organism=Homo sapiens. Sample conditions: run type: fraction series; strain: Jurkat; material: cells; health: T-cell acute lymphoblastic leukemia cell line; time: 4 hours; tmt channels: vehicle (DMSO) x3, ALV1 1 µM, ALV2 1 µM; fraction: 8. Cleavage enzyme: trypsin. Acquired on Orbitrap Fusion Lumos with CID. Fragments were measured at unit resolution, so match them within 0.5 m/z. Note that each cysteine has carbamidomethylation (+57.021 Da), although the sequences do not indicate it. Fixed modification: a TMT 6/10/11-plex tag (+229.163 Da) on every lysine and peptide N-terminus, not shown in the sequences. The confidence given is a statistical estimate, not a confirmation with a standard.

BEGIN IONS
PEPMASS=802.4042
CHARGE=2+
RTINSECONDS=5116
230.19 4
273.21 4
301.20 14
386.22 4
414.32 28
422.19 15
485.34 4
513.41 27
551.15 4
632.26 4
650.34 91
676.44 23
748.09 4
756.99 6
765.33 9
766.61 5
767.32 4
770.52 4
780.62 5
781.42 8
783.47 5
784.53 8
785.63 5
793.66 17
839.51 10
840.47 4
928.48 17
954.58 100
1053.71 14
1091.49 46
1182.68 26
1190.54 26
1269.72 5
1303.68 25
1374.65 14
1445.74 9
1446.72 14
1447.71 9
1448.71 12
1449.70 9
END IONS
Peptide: ALVYYDVESCR (0.99)
Modified residues: only the fixed ones; Calculated monoisotopic mass: 1602.7915 Da; Error: +1.5 ppm; Bonds covered: 9 of 10; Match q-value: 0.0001; Species: Homo sapiens; Precursor neutral mass: 1602.794 Da; Order taken from the database: C10-R11
Marked peaks: 422.19 y3; 551.15 y4; 650.34 y5; 765.33 y6; 928.48 y7; 1091.49 y8; 1190.54 y9; 1303.68 y10; 301.20 b1; 414.32 b2; 513.41 b3; 676.44 b4; 839.51 b5; 954.58 b6; 1053.71 b7; 1182.68 b8; 1269.72 b9; 632.26 y5-H2O; 273.21 a1; 386.22 a2; 485.34 a3; 793.66 p-H2O 2+; 840.47 b5 iso1